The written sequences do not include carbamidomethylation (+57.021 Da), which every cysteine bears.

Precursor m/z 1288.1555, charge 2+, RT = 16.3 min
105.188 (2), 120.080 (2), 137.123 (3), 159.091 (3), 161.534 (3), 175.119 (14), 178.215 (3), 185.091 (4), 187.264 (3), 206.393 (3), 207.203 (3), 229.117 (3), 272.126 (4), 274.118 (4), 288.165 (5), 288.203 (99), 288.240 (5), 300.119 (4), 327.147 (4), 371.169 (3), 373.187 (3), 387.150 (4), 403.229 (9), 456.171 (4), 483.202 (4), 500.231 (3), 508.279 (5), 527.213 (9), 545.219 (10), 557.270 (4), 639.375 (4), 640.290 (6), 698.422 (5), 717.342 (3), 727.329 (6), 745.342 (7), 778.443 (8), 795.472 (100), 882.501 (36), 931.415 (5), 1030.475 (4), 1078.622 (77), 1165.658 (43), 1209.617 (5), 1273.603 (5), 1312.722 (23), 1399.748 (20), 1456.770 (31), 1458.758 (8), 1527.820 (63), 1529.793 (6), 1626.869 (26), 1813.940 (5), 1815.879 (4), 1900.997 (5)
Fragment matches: y1 +R 175.119 | y2 +L 288.203 | y3 +D 403.229 | y6 +PVV 698.422 | y7 +P 795.472 | y8 +S 882.501 | y10 +PV 1078.622 | y11 +S 1165.658 | y12 +F 1312.722 | y13 +S 1399.748 | y14 +G 1456.770 | y15 +A 1527.820 | y16 +V 1626.869 | b2 +ID 229.117 | y7-NH3 778.443 | b5-H2O 500.231 | b8-H2O 745.342 | b9-H2O 931.415 | b10-H2O 1030.475 | internal SP 185.091 | internal SW 274.118 | internal SWV 373.187 | F immonium 120.080 | W immonium 159.091
Plausible peptides: {"IDTTSSASWVAGSFSPVSPPVVDLR": "99%"}
PTMs: none
Monoisotopic mass: 2574.2966 Da
Precursor mass error: -0.1 ppm
Intensity explained: 81%
Order not fixed by the main ion series: I1-D2, T3-W9, P16-V17, P20-V22

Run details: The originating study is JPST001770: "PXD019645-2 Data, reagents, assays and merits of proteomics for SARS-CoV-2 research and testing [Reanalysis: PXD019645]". The peptides come from proteins digested with trypsin. The mass spectrometer used for acquisition was Orbitrap Fusion Lumos.